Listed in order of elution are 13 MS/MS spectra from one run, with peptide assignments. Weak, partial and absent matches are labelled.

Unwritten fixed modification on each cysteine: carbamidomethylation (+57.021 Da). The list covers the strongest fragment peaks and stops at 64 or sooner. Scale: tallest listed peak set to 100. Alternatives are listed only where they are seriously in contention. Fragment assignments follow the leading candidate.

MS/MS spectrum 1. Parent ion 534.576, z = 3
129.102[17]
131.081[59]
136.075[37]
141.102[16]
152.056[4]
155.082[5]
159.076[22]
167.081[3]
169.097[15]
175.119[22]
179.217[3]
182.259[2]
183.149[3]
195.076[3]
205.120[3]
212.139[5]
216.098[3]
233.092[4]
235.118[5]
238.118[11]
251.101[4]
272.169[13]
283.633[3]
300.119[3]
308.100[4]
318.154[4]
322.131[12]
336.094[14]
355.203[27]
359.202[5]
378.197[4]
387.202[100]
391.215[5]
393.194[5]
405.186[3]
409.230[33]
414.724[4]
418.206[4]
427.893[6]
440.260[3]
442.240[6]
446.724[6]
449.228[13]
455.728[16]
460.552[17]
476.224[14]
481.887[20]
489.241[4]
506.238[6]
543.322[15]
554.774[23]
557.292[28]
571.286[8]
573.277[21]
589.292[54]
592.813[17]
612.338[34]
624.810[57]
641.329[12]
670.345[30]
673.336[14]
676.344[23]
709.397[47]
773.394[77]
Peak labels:
175.119 → y1 +R
272.169 → y2 +P
359.202 → y3 +S
506.238 → y4 +M[+15.9949]
676.344 → y6 +GL
773.394 → y7 +P
387.202 → y7++
455.728 → y8++ +H
554.774 → y10++ +PT
481.887 → y13+++ +PAS[+79.9663]
159.076 → b2 +SA
442.240 → y4-CH4SO
709.397 → y7-CH4SO
355.203 → y7-CH4SO++
378.197 → y7-H2O++
446.724 → y8-H2O++
589.292 → y11-H3PO4++
624.810 → y12-H3PO4++
673.336 → y13-H3PO4++
238.118 → b3-H2O
573.277 → b12-H3PO4++
131.081 → a2
141.102 → internal-AP-CO
155.082 → internal-PG
169.097 → internal-AP
235.118 → internal-HP
336.094 → internal-PAS[+79.9663]
Peptide candidates: {"SAPAS[+79.9663]PTHPGLM[+15.9949]SPR": "98%"}

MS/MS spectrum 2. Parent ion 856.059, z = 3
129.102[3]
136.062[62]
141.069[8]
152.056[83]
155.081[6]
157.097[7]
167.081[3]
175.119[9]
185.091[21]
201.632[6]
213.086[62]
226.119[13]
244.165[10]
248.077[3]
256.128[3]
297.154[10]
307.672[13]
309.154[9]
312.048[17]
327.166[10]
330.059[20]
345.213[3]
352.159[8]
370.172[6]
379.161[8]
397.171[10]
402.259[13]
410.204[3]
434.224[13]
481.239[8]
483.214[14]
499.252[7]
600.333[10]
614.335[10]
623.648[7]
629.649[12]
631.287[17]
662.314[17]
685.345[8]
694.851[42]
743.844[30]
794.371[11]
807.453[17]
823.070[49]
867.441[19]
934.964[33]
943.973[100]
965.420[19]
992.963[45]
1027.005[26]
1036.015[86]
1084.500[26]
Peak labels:
175.119 → y1 +R
402.259 → y3 +AR
201.632 → y3++
614.335 → y5 +PD
307.672 → y5++
965.420 → y8 +PSS[+79.9663]
483.214 → y8++
631.287 → y11++ +PAQ
743.844 → y14++ +PGA
794.371 → y15++ +T
992.963 → y20++
867.441 → y8-H3PO4
434.224 → y8-H3PO4++
694.851 → y14-H3PO4++
943.973 → y20-H3PO4++
1036.015 → y22-H3PO4++
155.081 → internal-PG
157.097 → internal-PS-CO
167.081 → internal-PS-H2O
185.091 → internal-PS
213.086 → internal-PD
226.119 → internal-QP
256.128 → internal-TPG
297.154 → internal-PAQ
327.166 → internal-PGAT
397.171 → internal-PDPS
410.204 → internal-PSPGA
481.239 → internal-PAQPS
499.252 → internal-PGATAT
Peptide candidates: {"GGAPDPSPGATATPGAPAQPSS[+79.9663]PDARR": "70%", "GGAPDPSPGATATPGAPAQPS[+79.9663]SPDARR": "20%"}

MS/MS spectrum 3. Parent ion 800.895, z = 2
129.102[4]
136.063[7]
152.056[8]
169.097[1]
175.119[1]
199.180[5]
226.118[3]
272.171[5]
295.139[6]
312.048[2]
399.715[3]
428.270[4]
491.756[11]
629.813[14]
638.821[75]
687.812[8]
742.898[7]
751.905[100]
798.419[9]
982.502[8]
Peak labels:
175.119 → y1 +R
272.171 → y2 +P
428.270 → y3 +R
798.419 → y7
399.715 → y7++
982.502 → y9 +PS
491.756 → y9++
687.812 → y13++
638.821 → y13-H3PO4++
199.180 → a2
751.905 → precursor-H3PO4++
169.097 → internal-PA
226.118 → internal-PAG
Peptide candidates: {"LLPAGS[+79.9663]PSPGSERPR": "90%"}

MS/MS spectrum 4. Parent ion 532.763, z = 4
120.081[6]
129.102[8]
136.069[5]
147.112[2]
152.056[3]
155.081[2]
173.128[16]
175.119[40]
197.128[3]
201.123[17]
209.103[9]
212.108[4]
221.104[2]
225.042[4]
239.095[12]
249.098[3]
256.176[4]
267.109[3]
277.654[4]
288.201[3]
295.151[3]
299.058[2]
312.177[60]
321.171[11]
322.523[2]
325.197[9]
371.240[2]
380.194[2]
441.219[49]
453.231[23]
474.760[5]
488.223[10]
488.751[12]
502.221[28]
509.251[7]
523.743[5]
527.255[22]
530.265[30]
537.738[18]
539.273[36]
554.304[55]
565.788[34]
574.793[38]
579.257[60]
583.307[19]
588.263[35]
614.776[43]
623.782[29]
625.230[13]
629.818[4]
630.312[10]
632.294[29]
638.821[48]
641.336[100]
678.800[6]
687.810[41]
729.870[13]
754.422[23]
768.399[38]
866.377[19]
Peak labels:
175.119 → y1 +R
312.177 → y2 +H
441.219 → y3 +E
554.304 → y4 +L
277.654 → y4++
641.336 → y5 +S
321.171 → y5++
754.422 → y6 +L
256.176 → b2 +RV
625.230 → b5 +S[+79.9663]SD
866.377 → b7 +LQ
502.221 → b8++ +H
537.738 → b9++ +A
588.263 → b10++ +T
623.782 → b11++ +A
687.810 → b12++ +Q
295.151 → y2-NH3
212.108 → y3-H2O++
120.081 → b2-NH3++
325.197 → b3-H3PO4
527.255 → b5-H3PO4
768.399 → b7-H3PO4
453.231 → b8-H3PO4++
488.751 → b9-H3PO4++
539.273 → b10-H3PO4++
579.257 → b10-H2O++
574.793 → b11-H3PO4++
614.776 → b11-H2O++
638.821 → b12-H3PO4++
678.800 → b12-H2O++
173.128 → internal-LS-CO
201.123 → internal-LS
209.103 → internal-HA
249.098 → internal-EH-H2O
267.109 → internal-EH
380.194 → internal-LEH
Peptide candidates: {"RVS[+79.9663]SDLQHATAQLSLEHR": "70%", "RVSS[+79.9663]DLQHATAQLSLEHR": "30%"}

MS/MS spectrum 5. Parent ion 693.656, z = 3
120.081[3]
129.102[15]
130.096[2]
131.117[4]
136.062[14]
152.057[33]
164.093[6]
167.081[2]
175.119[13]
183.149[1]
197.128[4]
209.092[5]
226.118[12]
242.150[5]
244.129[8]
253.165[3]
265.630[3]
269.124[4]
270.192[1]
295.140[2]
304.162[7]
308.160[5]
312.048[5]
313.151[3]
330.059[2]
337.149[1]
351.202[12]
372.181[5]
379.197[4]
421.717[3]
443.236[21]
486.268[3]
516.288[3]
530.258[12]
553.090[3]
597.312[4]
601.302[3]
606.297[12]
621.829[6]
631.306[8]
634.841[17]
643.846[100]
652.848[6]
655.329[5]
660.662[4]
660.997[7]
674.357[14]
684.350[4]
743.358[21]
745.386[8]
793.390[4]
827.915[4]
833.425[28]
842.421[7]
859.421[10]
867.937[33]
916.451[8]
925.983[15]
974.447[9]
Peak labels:
175.119 → y1 +R
443.236 → y4 +PGN
606.297 → y5 +Y
743.358 → y6 +H
372.181 → y6++
842.421 → y7 +V
421.717 → y7++
597.312 → y10++ +TIH
295.140 → y5-NH3++
793.390 → y14-NH3++
308.160 → b3-H3PO4
379.197 → b4-H3PO4
197.128 → a2
660.997 → precursor-H3PO4+++
Peptide candidates: {"[-17.0265]-QLT[+79.9663]ANTGHTIHVHYPGNR": "65%", "[-17.0265]-QLTANT[+79.9663]GHTIHVHYPGNR": "20%", "[-17.0265]-QLTANTGHT[+79.9663]IHVHYPGNR": "5%"}

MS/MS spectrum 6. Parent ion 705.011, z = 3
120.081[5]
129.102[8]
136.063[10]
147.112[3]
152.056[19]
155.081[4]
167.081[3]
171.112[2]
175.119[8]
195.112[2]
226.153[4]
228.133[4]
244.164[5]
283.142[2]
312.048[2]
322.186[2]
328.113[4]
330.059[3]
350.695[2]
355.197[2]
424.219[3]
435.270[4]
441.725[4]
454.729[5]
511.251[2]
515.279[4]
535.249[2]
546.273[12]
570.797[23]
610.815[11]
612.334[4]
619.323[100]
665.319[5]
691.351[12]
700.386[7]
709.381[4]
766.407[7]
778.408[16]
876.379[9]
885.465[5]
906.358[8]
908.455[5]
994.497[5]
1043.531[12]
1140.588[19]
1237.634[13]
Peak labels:
175.119 → y1 +R
322.186 → y2 +F
435.270 → y3 +L
700.386 → y5 +HQ
350.695 → y5++
885.465 → y7 +NA
1043.531 → y9 +SA
1140.588 → y10 +P
570.797 → y10++
1237.634 → y11 +P
619.323 → y11++
876.379 → b8
610.815 → y11-NH3++
424.219 → b4-H2O
511.251 → b5-H3PO4
665.319 → b7-H3PO4
778.408 → b8-H3PO4
171.112 → a2
155.081 → internal-PG
195.112 → internal-PP
226.153 → internal-PK
120.081 → imm. F
Peptide candidates: {"TPKDS[+79.9663]PGIPPSANAHQLFR": "55%", "T[+79.9663]PKDSPGIPPSANAHQLFR": "40%"}

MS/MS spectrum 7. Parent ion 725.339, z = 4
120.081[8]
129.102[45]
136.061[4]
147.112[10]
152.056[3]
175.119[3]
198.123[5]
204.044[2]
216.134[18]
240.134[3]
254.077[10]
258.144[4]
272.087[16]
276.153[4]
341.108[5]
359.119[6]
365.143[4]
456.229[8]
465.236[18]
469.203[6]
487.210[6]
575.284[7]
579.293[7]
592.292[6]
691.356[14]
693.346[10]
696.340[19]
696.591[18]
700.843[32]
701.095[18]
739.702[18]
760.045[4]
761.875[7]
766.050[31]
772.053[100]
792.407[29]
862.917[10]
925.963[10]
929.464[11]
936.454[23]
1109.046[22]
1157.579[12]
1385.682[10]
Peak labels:
147.112 → y1 +K
276.153 → y2 +E
592.292 → y5 +QST
691.356 → y6 +V
792.407 → y7 +T
929.464 → y8 +H
465.236 → y8++
1109.046 → y19++
739.702 → y19+++
1157.579 → y20++ +P
772.053 → y20+++
129.102 → y1-H2O
258.144 → y2-H2O
456.229 → y8-H2O++
272.087 → b3-H3PO4
359.119 → b4-H3PO4
487.210 → b5-H3PO4
862.917 → b16-H3PO4++
936.454 → b17-H3PO4++
700.843 → precursor-H3PO4++++
198.123 → internal-SK-H2O
216.134 → internal-SK
120.081 → imm. F
701.095 → precursor-H3PO4++++ isotope
Peptide candidates: {"SS[+79.9663]DSKPPSCSERPLTLFHTVQSTEK": "40%", "S[+79.9663]SDSKPPSCSERPLTLFHTVQSTEK": "35%", "SSDS[+79.9663]KPPSCSERPLTLFHTVQSTEK": "10%"}

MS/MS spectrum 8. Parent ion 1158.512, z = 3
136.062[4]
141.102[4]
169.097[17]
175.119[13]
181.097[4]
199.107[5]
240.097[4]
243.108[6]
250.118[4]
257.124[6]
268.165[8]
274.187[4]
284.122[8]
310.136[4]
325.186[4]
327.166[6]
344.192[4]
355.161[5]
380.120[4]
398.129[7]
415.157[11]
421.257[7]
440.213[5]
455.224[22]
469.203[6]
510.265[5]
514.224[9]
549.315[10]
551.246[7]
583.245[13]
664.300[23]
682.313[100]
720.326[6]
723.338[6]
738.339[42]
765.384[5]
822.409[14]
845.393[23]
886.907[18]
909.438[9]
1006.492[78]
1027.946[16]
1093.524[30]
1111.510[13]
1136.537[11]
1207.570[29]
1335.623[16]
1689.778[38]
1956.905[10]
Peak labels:
175.119 → y1 +R
274.187 → y2 +V
421.257 → y3 +F
549.315 → y4 +Q
765.384 → y6 +SE
822.409 → y7 +G
909.438 → y8 +S
455.224 → y8++
1006.492 → y9 +P
1093.524 → y10 +S
1207.570 → y11 +N
1335.623 → y12 +Q
1689.778 → y15 +PEQ
845.393 → y15++
1027.946 → y18++ +PST[+79.9663]
243.108 → b3 +GGQ
415.157 → b5 +GD
583.245 → b7 +PA
682.313 → b8 +V
1136.537 → b12
723.338 → y13-H2O++
886.907 → y16-H3PO4++
1956.905 → y18-H3PO4
398.129 → b5-NH3
664.300 → b8-H2O
141.102 → internal-PA-CO
169.097 → internal-PA
181.097 → internal-PT-H2O
199.107 → internal-PT
257.124 → internal-QQ
268.165 → internal-PAV
284.122 → internal-DPA
327.166 → internal-PTQ
355.161 → internal-PEQ
Peptide candidates: {"GGQGDPAVPTQQPADPST[+79.9663]PEQQNSPSGSEQFVR": "85%", "GGQGDPAVPTQQPADPS[+79.9663]TPEQQNSPSGSEQFVR": "10%"}

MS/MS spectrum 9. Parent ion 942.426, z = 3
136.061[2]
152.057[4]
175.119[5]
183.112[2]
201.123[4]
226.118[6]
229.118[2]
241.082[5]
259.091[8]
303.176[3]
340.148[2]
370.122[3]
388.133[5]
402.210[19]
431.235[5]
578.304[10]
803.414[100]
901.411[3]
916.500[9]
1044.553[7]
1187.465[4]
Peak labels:
175.119 → y1 +R
303.176 → y2 +Q
431.235 → y3 +Q
578.304 → y4 +F
803.414 → y6 +PQ
402.210 → y6++
916.500 → y7 +I
1044.553 → y8 +Q
229.118 → b2 +EV
901.411 → b8
340.148 → b3-H2O
201.123 → a2
226.118 → internal-PQ
241.082 → internal-EE-H2O
259.091 → internal-EE
370.122 → internal-EEE-H2O
388.133 → internal-EEE
Peptide candidates: {"EVEEELATSGGQS[+79.9663]PTGEQIPQFQQR": "70%", "EVEEELATS[+79.9663]GGQSPTGEQIPQFQQR": "10%", "EVEEELATSGGQSPT[+79.9663]GEQIPQFQQR": "10%"}

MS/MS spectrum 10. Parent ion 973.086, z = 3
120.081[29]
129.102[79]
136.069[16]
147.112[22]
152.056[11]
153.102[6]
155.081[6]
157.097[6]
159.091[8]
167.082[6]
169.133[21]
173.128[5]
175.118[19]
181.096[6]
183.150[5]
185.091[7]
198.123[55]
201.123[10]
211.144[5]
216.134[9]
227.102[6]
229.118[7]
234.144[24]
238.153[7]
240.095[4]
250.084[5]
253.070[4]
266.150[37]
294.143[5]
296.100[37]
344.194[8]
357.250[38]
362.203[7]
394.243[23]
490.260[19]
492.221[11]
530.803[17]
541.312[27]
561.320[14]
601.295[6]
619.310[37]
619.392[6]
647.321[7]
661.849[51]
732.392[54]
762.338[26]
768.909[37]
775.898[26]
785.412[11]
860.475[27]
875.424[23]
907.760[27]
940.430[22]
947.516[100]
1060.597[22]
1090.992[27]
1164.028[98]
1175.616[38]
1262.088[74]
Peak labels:
147.112 → y1 +K
234.144 → y2 +S
362.203 → y3 +Q
490.260 → y4 +Q
619.310 → y5 +E
732.392 → y6 +L
860.475 → y7 +K
947.516 → y8 +S
1060.597 → y9 +I
530.803 → y9++
1175.616 → y10 +D
661.849 → y11++ +F
775.898 → y13++ +LD
296.100 → b2 +KS[+79.9663]
492.221 → b4 +PV
129.102 → y1-H2O
216.134 → y2-H2O
344.194 → y3-H2O
601.295 → y5-H2O
1090.992 → y19-H3PO4++
198.123 → b2-H3PO4
394.243 → b4-H3PO4
541.312 → b5-H3PO4
940.430 → precursor-H3PO4+++
173.128 → internal-IS-CO
201.123 → internal-IS
229.118 → internal-DL
120.081 → imm. F
Peptide candidates: {"KS[+79.9663]PVFS[+79.9663]DEDSDLDFDISKLEQQSK": "50%", "KS[+79.9663]PVFSDEDS[+79.9663]DLDFDISKLEQQSK": "50%"}

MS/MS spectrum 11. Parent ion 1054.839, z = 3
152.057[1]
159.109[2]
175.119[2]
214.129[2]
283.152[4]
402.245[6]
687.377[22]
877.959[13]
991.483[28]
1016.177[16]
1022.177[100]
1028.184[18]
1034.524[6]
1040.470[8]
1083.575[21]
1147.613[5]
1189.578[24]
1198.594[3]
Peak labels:
175.119 → y1 +R
402.245 → y4 +GLG
687.377 → y7 +GVE
1083.575 → y11
1198.594 → y12 +D
877.959 → y17++
1034.524 → y20++ +SPE
1147.613 → y22++ +LL
214.129 → b2 +RG
1040.470 → b18++
283.152 → b3-H3PO4
991.483 → b18-H3PO4++
1189.578 → b22-H3PO4++
1022.177 → precursor-H3PO4+++
Peptide candidates: {"RGS[+79.9663]MNNELLSPEFGPVRDPLADGVEGLGR": "90%"}

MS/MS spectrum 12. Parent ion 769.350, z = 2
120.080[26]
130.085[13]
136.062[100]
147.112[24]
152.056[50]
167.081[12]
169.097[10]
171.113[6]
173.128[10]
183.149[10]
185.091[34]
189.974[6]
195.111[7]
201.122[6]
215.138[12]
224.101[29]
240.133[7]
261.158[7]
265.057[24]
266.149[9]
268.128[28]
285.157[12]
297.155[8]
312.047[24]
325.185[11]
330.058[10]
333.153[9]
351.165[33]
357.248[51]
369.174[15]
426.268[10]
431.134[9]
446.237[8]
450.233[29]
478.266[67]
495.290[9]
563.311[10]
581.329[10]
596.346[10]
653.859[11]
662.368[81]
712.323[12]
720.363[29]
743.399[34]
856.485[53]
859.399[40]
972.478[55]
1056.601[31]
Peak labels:
147.112 → y1 +K
357.248 → y3 +PI
712.323 → y6 +TSS[+79.9663]
859.399 → y7 +F
972.478 → y8 +L
265.057 → b2 +S[+79.9663]P
130.085 → y1-NH3
426.268 → y4-H3PO4
167.081 → b2-H3PO4
268.128 → b3-H3PO4
369.174 → b4-H3PO4
581.329 → b6-H3PO4
720.363 → precursor-H3PO4++
120.080 → imm. F
Peptide candidates: {"S[+79.9663]PTTVLFTSS[+79.9663]PIK": "85%"}

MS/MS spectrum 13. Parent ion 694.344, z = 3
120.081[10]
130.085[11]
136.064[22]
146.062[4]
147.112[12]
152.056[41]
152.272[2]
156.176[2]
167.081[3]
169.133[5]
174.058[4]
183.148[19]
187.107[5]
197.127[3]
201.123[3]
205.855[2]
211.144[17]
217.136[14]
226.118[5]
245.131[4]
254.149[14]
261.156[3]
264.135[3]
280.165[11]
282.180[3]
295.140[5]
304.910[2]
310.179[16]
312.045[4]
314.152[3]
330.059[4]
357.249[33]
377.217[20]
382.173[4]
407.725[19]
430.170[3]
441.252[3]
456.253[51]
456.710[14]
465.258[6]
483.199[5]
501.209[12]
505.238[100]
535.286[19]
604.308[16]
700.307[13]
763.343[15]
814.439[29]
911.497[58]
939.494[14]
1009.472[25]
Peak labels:
147.112 → y1 +K
310.179 → y2 +Y
535.286 → y4 +PQ
456.710 → y7++ +PLS[+79.9663]
1009.472 → y8 +P
505.238 → y8++
245.131 → b2 +ML
763.343 → b7
130.085 → y1-NH3
604.308 → y5-H3PO4
814.439 → y7-H3PO4
407.725 → y7-H3PO4++
911.497 → y8-H3PO4
456.253 → y8-H3PO4++
314.152 → b3-H2O
217.136 → a2
169.133 → internal-VP-CO
183.148 → internal-PL-CO
187.107 → internal-SV
197.127 → internal-VP
201.123 → internal-LS
211.144 → internal-PL
226.118 → internal-PQ
282.180 → internal-APL
430.170 → internal-CTAP
700.307 → internal-PPLS[+79.9663]PQ
Peptide candidates: {"MLSVCTAPLVPPLS[+79.9663]PQYK": "90%"}

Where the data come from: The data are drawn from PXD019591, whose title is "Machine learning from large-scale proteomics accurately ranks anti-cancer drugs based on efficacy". The sample originates from Homo sapiens. Sample conditions: material: cancer cell line. The proteins underwent trypsin digestion. Instrument for these spectra: Q Exactive Plus.